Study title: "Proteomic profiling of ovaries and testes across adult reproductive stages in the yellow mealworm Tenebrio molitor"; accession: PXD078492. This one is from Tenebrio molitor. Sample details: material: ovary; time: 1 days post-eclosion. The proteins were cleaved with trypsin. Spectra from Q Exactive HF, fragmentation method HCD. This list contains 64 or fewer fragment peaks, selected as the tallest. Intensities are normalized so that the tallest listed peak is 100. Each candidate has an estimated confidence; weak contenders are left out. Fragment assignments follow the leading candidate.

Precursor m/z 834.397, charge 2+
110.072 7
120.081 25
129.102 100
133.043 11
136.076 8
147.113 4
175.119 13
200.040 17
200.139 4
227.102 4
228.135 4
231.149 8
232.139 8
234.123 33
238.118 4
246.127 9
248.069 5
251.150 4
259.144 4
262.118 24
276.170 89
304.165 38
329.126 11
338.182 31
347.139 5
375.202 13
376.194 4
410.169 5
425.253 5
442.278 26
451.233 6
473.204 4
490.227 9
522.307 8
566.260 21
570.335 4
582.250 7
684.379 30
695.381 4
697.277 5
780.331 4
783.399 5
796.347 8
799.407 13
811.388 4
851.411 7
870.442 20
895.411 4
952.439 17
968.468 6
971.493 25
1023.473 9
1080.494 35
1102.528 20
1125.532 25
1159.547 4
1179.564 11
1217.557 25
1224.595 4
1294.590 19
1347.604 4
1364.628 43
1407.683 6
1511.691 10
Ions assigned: a1 129.102 | a2 276.170 | y12 1364.628 | b2 304.165 | y6 684.379 | y4 442.278 | y9 971.493 | y11 1217.557 | F immonium 120.081 | b4 566.260 | y8 870.442 | y10 1102.528 | y1 175.119 | y7 799.407 | y13 1511.691 | y2 232.139 | b3 451.233 | internal FFD 410.169 | y4-NH3 425.253 | y12-NH3 1347.604 | y5 570.335 | b6-H2O 780.331
Putative peptide: [+57.0215]-VFFDMTADNQPLGR
Posterior probability: 80%
Other contenders: nothing close